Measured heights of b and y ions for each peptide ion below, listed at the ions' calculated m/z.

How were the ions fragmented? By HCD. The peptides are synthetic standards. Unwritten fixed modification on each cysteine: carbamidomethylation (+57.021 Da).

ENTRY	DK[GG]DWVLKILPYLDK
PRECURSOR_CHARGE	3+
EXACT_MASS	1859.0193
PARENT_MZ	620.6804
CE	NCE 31
#1 1225.694 : 30 <b9>
#2 1112.610 : 60 <b8>
#3 1102.687 : 90 <y9>
#4 999.526 : 50 <b7>
#5 989.603 : 130 <y8>
#6 873.003 : 100 <y13^2+>
#7 871.431 : 160 <b6>
#8 861.508 : 350 <y7>
#9 799.951 : 20 <b12^2+>
#10 758.347 : 110 <b5>
#11 751.935 : 840 <y12^2+>
#12 748.424 : 330 <y6>
#13 743.409 : 60 <b11^2+>
#14 694.421 : 240 <y11^2+>
#15 659.278 : 50 <b4>
#16 635.340 : 1000 <y5>
#17 613.351 : 70 <b9^2+>
#18 601.381 : 60 <y10^2+>
#19 556.809 : 130 <b8^2+>
#20 551.847 : 100 <y9^2+>
#21 538.287 : 30 <y4>
#22 500.267 : 20 <b7^2+>
#23 495.305 : 140 <y8^2+>
#24 473.199 : 90 <b3>
#25 375.224 : 70 <y3>
#26 374.716 : 30 <y6^2+>
#27 358.172 : 70 <b2>
#28 318.174 : 110 <y5^2+>
#29 262.140 : 120 <y2>
#30 147.113 : 120 <y1>

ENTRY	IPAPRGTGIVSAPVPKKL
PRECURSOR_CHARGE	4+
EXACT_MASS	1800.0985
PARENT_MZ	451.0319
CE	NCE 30
#1 962.578 : 20 <b10>
#2 863.510 : 60 <b9>
#3 839.535 : 130 <y8>
#4 760.470 : 50 <y15^2+>
#5 750.426 : 320 <b8>
#6 681.466 : 400 <y6>
#7 584.413 : 60 <y5>
#8 563.345 : 140 <y17^3+>
#9 560.827 : 40 <b12^2+>
#10 530.995 : 50 <y16^3+>
#11 525.309 : 100 <b11^2+>
#12 507.315 : 80 <y15^3+>
#13 485.345 : 1000 <y4>
#14 481.793 : 90 <b10^2+>
#15 469.805 : 40 <y9^2+>
#16 432.259 : 110 <b9^2+>
#17 420.271 : 40 <y8^2+>
#18 388.292 : 70 <y3>
#19 376.755 : 60 <y7^2+>
#20 375.716 : 260 <b8^2+>
#21 341.237 : 340 <y6^2+>
#22 282.181 : 20 <b3>
#23 260.197 : 280 <y2>
#24 243.176 : 100 <y4^2+>
#25 211.144 : 80 <b2>
#26 132.102 : 260 <y1>

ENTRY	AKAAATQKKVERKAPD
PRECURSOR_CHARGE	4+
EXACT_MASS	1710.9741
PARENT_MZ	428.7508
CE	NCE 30
#1 942.537 : 30 <y8>
#2 814.442 : 50 <y7>
#3 756.928 : 50 <y14^2+>
#4 721.410 : 150 <y13^2+>
#5 715.373 : 30 <y6>
#6 685.891 : 360 <y12^2+>
#7 650.373 : 180 <y11^2+>
#8 641.883 : 80 <b12^2+>
#9 599.849 : 60 <y10^2+>
#10 586.331 : 20 <y5>
#11 547.653 : 120 <y15^3+>
#12 535.819 : 160 <y9^2+>
#13 514.298 : 30 <b6>
#14 504.955 : 1000 <y14^3+>
#15 494.635 : 30 <b14^3+>
#16 481.276 : 350 <y13^3+>
#17 471.772 : 110 <y8^2+>
#18 470.956 : 10 <b13^3+>
#19 457.597 : 200 <y12^3+>
#20 433.917 : 70 <y11^3+>
#21 428.258 : 540 <b12^3+>
#22 413.251 : 40 <b5>
#23 407.725 : 30 <y7^2+>
#24 400.235 : 20 <y10^3+>
#25 357.549 : 10 <y9^3+>
#26 342.214 : 20 <b4>
#27 302.135 : 30 <y3>
#28 293.669 : 40 <y5^2+>
#29 271.176 : 30 <b3>
#30 231.098 : 280 <y2>
#31 200.139 : 150 <b2>

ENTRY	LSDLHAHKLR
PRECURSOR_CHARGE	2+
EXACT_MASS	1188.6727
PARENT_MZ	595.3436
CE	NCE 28
#1 1015.568 : 110 <b9>
#2 989.564 : 120 <y8>
#3 902.484 : 180 <b8>
#4 774.389 : 90 <b7>
#5 761.453 : 690 <y6>
#6 637.330 : 300 <b6>
#7 624.394 : 890 <y5>
#8 566.293 : 340 <b5>
#9 553.357 : 560 <y4>
#10 538.802 : 760 <y9^2+>
#11 495.286 : 530 <y8^2+>
#12 437.772 : 1000 <y7^2+>
#13 429.234 : 50 <b4>
#14 416.298 : 190 <y3>
#15 381.230 : 440 <y6^2+>
#16 316.150 : 450 <b3>
#17 288.203 : 190 <y2>
#18 201.123 : 80 <b2>
#19 175.119 : 480 <y1>

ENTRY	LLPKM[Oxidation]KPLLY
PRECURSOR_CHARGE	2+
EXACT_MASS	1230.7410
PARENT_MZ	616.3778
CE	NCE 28
#1 1005.580 : 200 <y8>
#2 937.590 : 10 <b8>
#3 908.527 : 20 <y7>
#4 824.506 : 110 <b7>
#5 780.432 : 40 <y6>
#6 727.453 : 10 <b6>
#7 633.397 : 10 <y5>
#8 559.836 : 50 <y9^2+>
#9 525.841 : 20 <b9^2+>
#10 505.302 : 20 <y4>
#11 503.294 : 1000 <y8^2+>
#12 469.299 : 20 <b8^2+>
#13 454.767 : 20 <y7^2+>
#14 412.757 : 220 <b7^2+>
#15 295.165 : 30 <y2>
#16 227.175 : 90 <b2>
#17 182.081 : 30 <y1>

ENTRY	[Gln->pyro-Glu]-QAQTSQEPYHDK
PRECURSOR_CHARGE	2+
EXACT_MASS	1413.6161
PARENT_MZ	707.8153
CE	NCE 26
#1 1268.518 : 40 <b11>
#2 1153.491 : 60 <b10>
#3 1104.496 : 180 <y9>
#4 1003.448 : 330 <y8>
#5 916.416 : 180 <y7>
#6 788.357 : 270 <y6>
#7 756.316 : 210 <b7>
#8 659.315 : 1000 <y5>
#9 652.299 : 10 <y11^2+>
#10 627.273 : 50 <b6>
#11 616.781 : 70 <y10^2+>
#12 562.262 : 70 <y4>
#13 552.751 : 230 <y9^2+>
#14 502.228 : 100 <y8^2+>
#15 499.215 : 110 <b5>
#16 458.712 : 20 <y7^2+>
#17 412.183 : 560 <b4>
#18 399.199 : 310 <y3>
#19 311.135 : 760 <b3>
#20 262.140 : 320 <y2>
#21 183.076 : 60 <b2>
#22 147.113 : 110 <y1>

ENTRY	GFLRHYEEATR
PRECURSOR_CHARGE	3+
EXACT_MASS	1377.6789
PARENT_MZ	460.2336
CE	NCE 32
#1 905.411 : 70 <y7>
#2 903.447 : 20 <b7>
#3 774.405 : 30 <b6>
#4 768.352 : 210 <y6>
#5 661.336 : 40 <y10^2+>
#6 611.341 : 520 <b5>
#7 605.289 : 600 <y5>
#8 587.802 : 1000 <y9^2+>
#9 552.267 : 40 <b9^2+>
#10 531.260 : 320 <y8^2+>
#11 516.749 : 110 <b8^2+>
#12 476.246 : 850 <y4>
#13 474.282 : 390 <b4>
#14 453.209 : 190 <y7^2+>
#15 452.227 : 270 <b7^2+>
#16 387.706 : 200 <b6^2+>
#17 384.680 : 50 <y6^2+>
#18 347.204 : 520 <y3>
#19 318.181 : 30 <b3>
#20 306.174 : 320 <b5^2+>
#21 276.167 : 130 <y2>
#22 205.097 : 160 <b2>
#23 175.119 : 350 <y1>

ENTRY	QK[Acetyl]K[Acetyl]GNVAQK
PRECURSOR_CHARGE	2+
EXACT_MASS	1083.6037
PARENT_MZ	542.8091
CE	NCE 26
#1 956.552 : 30 <y8>
#2 938.505 : 50 <b8>
#3 810.447 : 50 <b7>
#4 786.447 : 810 <y7>
#5 739.410 : 50 <b6>
#6 640.341 : 40 <b5>
#7 616.341 : 1000 <y6>
#8 559.320 : 100 <y5>
#9 526.298 : 70 <b4>
#10 478.780 : 110 <y8^2+>
#11 469.277 : 90 <b3>
#12 445.277 : 120 <y4>
#13 405.727 : 20 <b7^2+>
#14 393.727 : 160 <y7^2+>
#15 370.208 : 50 <b6^2+>
#16 346.208 : 470 <y3>
#17 299.171 : 390 <b2>
#18 275.171 : 260 <y2>
#19 147.113 : 300 <y1>

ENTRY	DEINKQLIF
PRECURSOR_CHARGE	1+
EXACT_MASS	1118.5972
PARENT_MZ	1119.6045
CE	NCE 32
#1 954.525 : 280 <b8>
#2 841.441 : 770 <b7>
#3 762.451 : 40 <y6>
#4 728.357 : 1000 <b6>
#5 648.408 : 140 <y5>
#6 600.299 : 260 <b5>
#7 472.204 : 230 <b4>
#8 358.161 : 370 <b3>
#9 245.077 : 650 <b2>

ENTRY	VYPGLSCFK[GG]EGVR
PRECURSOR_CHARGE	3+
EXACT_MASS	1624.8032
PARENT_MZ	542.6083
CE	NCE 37
#1 1266.626 : 530 <y10>
#2 1209.604 : 210 <y9>
#3 1096.520 : 1000 <y8>
#4 1009.488 : 490 <y7>
#5 849.458 : 520 <y6>
#6 702.389 : 550 <y5>
#7 682.343 : 370 <y11^2+>
#8 605.306 : 90 <y9^2+>
#9 548.764 : 110 <y8^2+>
#10 460.251 : 630 <y4>
#11 417.213 : 90 <b4>
#12 331.209 : 560 <y3>
#13 274.187 : 60 <y2>
#14 263.139 : 140 <b2>
#15 175.119 : 530 <y1>

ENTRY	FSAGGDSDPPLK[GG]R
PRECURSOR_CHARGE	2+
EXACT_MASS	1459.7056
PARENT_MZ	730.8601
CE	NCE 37
#1 1226.612 : 20 <y11>
#2 1155.575 : 30 <y10>
#3 1098.554 : 10 <y9>
#4 1041.532 : 20 <y8>
#5 926.505 : 20 <y7>
#6 839.473 : 10 <y6>
#7 724.446 : 1000 <y5>
#8 627.394 : 110 <y4>
#9 530.341 : 20 <y3>
#10 417.257 : 30 <y2>
#11 235.108 : 50 <b2>
#12 175.119 : 60 <y1>